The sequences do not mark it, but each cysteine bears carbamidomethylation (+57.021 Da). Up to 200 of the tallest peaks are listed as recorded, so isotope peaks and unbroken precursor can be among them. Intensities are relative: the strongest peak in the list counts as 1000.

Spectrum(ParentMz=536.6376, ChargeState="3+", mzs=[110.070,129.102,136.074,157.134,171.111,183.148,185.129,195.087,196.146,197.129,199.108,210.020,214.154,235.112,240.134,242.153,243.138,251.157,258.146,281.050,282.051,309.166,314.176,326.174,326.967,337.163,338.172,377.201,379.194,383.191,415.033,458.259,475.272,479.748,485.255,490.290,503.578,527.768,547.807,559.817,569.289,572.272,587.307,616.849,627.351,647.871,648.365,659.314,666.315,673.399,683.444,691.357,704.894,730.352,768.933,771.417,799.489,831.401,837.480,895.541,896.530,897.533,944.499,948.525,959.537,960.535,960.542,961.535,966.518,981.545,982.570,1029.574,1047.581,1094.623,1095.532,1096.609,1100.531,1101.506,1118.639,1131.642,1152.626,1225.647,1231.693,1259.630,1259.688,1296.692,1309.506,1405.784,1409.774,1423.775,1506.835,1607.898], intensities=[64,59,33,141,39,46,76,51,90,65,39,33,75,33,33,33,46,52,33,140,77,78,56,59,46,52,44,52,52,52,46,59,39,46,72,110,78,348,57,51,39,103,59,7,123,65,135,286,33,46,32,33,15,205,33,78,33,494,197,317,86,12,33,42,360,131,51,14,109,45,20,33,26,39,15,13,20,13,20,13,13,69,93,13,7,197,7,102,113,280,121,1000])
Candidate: ALESLKEPLHITEK (99%)
Mods: none
Formula: C72H122N18O23
Source protein: Tektin (TEKT1, A0A4X1ULV5)
Precursor neutral mass: 1606.891 Da
Assigned peaks:
| m/z | ion |
|---|---|
| 110.070 | imm(H) |
| 129.102 | y1-H2O |
| 157.134 | a2 |
| 185.129 | b2 |
| 258.146 | y2-H2O |
| 314.176 | b3 |
| 377.201 | y3 |
| 383.191 | b4-H2O |
| 458.259 | ESLK internal |
| 490.290 | y4 |
| 547.807 | y9^2+ |
| 559.817 | b10^2+ |
| 627.351 | y5 |
| 647.871 | y11^2+ |
| 768.933 | y13^2+ |
| 771.417 | b7 |
| 837.480 | y7 |
| 948.525 | y8-H2O |
| 966.518 | y8 |
| 981.545 | b9 |
| 1094.623 | y9 |
| 1118.639 | b10 |
| 1231.693 | b11 |
| 1405.784 | y12-H2O |
| 1423.775 | y12 |
| 1607.898 | p |

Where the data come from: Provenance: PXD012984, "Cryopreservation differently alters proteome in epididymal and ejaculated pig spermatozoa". organism=Sus scrofa domesticus. The study compares the proteome of fresh and frozen-thawed boar spermatozoa taken from the cauda epididymis and from the ejaculate of the same boars, which differ in how well they survive freezing. Four sperm sources (fresh and frozen-thawed, epididymal and ejaculated) were quantified by SWATH with three technical replicates each. Sample details: material: spermatozoa. Proteins were subjected to digestion with trypsin. The mass spectrometer used for acquisition was TripleTOF 5600.